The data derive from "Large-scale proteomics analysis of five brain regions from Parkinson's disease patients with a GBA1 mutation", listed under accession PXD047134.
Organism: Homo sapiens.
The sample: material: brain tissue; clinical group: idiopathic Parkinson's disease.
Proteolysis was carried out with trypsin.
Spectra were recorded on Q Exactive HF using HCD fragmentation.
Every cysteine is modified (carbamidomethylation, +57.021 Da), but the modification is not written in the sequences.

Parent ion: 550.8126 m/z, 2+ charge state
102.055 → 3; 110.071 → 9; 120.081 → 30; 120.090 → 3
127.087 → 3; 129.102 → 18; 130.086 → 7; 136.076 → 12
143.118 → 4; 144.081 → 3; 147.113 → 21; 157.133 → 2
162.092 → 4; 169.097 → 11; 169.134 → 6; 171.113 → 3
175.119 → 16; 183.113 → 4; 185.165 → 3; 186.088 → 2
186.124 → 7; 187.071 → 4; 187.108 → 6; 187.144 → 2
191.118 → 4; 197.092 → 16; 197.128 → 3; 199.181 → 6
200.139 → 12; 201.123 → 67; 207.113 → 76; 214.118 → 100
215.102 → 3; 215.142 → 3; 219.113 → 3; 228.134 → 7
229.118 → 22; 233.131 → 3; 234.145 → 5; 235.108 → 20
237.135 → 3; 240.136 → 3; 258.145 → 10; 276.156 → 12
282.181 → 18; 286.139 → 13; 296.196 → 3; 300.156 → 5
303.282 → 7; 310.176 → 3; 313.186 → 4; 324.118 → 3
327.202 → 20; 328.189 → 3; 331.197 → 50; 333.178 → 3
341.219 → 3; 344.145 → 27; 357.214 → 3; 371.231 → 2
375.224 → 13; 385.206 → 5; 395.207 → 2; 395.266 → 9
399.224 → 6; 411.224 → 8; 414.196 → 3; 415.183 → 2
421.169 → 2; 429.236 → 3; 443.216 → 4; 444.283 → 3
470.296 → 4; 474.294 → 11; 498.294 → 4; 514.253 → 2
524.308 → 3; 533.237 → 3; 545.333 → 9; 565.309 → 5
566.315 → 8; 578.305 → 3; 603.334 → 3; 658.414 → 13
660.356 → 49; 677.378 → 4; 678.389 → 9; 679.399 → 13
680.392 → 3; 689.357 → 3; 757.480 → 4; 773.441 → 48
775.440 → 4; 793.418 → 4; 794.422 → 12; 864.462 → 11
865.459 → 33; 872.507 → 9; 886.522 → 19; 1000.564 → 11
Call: DLDVITIPSK (confident, 99%)
Molecular formula: C49H85N11O17
Calculated monoisotopic mass: 1099.6125 Da
Precursor error: -1.7 ppm
Bond coverage: 8 of 9
Protein match: Kinesin-like protein KIF2A (KIF2A, O00139)
Protein positions: 242-251
Precursor neutral mass: 1099.611 Da
Labelled peaks: y1 (147.113) | y2 (234.145) | y3 (331.197) | y4 (444.283) | y5 (545.333) | y6 (658.414) | y7 (757.480) | y8 (872.507) | b2 (229.118) | b3 (344.145) | b4 (443.216) | y1-H2O (129.102) | y1-NH3 (130.086) | y3-H2O (313.186) | a2 (201.123) | int(LDV) (328.189) | int(TIPS) (399.224) | int(DVIT) (429.236)
Looks chimeric with: VNILGEVVEK (2+, m/z 550.32): b2 (214.118) | y2 (276.156) | b3 (327.202) | y3 (375.224) | y4 (474.294) | y5 (603.334) | y6 (660.356) | y7 (773.441) | y8 (886.522) | y9 (1000.564)